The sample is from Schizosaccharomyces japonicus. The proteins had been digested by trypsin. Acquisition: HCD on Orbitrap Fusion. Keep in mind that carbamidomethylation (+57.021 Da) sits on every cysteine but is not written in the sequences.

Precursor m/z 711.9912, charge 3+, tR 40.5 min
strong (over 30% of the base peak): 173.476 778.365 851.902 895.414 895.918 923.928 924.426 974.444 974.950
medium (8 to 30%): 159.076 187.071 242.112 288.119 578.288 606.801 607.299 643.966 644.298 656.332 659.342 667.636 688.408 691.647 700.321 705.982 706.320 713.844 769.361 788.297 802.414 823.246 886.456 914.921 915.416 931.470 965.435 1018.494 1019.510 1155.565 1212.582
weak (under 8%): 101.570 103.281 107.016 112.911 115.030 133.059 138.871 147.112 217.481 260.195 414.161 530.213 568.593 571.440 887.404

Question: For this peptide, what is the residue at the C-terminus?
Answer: Lysine (K).

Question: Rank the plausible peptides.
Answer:
1. DATGSFEDVGHSEDAQDILK (99%)

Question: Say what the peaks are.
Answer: 147.112 -> y1; 260.195 -> y2; 802.414 -> y7; 931.470 -> y8; 1018.494 -> y9; 1155.565 -> y10; 578.288 -> y10^2; 1212.582 -> y11; 606.801 -> y11^2; 656.332 -> y12^2; 713.844 -> y13^2; 778.365 -> y14^2; 851.902 -> y15^2; 895.414 -> y16^2; 923.928 -> y17^2; 974.444 -> y18^2; 187.071 -> b2; 288.119 -> b3; 769.361 -> y14-H2O^2; 914.921 -> y17-H2O^2; 915.416 -> y17-NH3^2; 965.435 -> y18-H2O^2; 414.161 -> b5-H2O; 159.076 -> a2; 705.982 -> prec-H2O^3; 706.320 -> prec-NH3^3; 607.299 -> y11^2 iso1; 895.918 -> y16^2 iso1; 924.426 -> y17^2 iso1; 974.950 -> y18^2 iso1